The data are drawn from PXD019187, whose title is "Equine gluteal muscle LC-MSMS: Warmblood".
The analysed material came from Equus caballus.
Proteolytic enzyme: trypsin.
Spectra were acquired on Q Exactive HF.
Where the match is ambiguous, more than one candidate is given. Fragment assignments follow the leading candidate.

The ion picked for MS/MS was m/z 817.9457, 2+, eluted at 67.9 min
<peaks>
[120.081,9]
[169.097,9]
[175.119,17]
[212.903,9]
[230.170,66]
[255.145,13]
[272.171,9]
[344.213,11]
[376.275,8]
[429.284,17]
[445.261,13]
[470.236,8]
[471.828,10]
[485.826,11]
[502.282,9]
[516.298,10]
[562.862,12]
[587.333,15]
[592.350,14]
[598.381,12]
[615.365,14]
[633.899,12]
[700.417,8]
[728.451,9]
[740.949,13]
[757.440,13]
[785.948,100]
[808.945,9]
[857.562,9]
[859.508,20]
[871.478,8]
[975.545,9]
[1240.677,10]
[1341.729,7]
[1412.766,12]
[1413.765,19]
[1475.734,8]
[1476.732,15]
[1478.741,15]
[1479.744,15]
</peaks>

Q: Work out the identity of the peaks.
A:
175.119,y1
272.171,y2
445.261,b2
516.298,b3
587.333,b4
700.417,b5
757.440,b6
975.545,b8
255.145,y2-NH3
871.478,y8-CH4SO
1240.677,y12-CH4SO
785.948,p-CH4SO++
808.945,p-H2O++
120.081,imm. F
230.170,tag ion

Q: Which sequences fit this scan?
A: [+229.1629]-TNAALGFAQM[+15.9949]LPR
Reliability: 0.99

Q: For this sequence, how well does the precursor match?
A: The deviation from the calculated m/z of 817.9479 is -2.7 ppm.

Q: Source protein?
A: SPG7 matrix AAA peptidase subunit, paraplegin (SPG7, A0A3Q2HY40), residues 598 to 610.

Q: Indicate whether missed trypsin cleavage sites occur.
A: It has none.

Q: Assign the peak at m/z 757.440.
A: The ion b6 accounts for m/z 757.440: the first 6 residues (TNAALG), charge 1+.